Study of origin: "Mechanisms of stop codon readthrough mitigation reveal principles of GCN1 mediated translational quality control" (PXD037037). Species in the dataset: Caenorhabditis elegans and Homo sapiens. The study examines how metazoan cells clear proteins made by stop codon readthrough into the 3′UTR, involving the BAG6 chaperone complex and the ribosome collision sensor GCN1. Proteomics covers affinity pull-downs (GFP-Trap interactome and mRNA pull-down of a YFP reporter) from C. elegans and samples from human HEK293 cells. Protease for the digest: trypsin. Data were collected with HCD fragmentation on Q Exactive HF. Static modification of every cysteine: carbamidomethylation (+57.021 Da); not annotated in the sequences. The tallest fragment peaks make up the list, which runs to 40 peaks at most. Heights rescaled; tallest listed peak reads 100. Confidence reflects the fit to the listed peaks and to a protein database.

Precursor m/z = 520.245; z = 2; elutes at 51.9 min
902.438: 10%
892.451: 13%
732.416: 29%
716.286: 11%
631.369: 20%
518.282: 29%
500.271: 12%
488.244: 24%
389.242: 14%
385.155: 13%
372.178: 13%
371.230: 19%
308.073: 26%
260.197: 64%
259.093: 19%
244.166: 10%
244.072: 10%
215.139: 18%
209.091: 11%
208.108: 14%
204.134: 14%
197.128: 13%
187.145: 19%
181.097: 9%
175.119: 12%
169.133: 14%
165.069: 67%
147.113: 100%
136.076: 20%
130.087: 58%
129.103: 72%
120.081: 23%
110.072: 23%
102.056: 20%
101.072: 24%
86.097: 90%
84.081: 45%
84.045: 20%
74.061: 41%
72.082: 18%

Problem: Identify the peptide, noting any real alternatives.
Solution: M[+15.9949]CTIEELK
Match confidence: almost certain
Next best: none found

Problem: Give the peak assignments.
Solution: 74.061 = immonium T, 84.045 = immonium E-H2O, 84.081 = immonium K-NH3, 86.097 = immonium L/I, 102.056 = immonium E, 129.103 = y1-H2O, 130.087 = y1-NH3, 147.113 = y1, 187.145 = internal TI-CO, 197.128 = internal TI-H2O, 215.139 = internal TI, 259.093 = internal EE, 260.197 = y2, 308.073 = b2, 371.230 = y3-H2O, 372.178 = internal IEE, 389.242 = y3, 488.244 = parent-CH4SO++, 500.271 = y4-H2O, 518.282 = y4, 631.369 = y5, 732.416 = y6, 892.451 = y7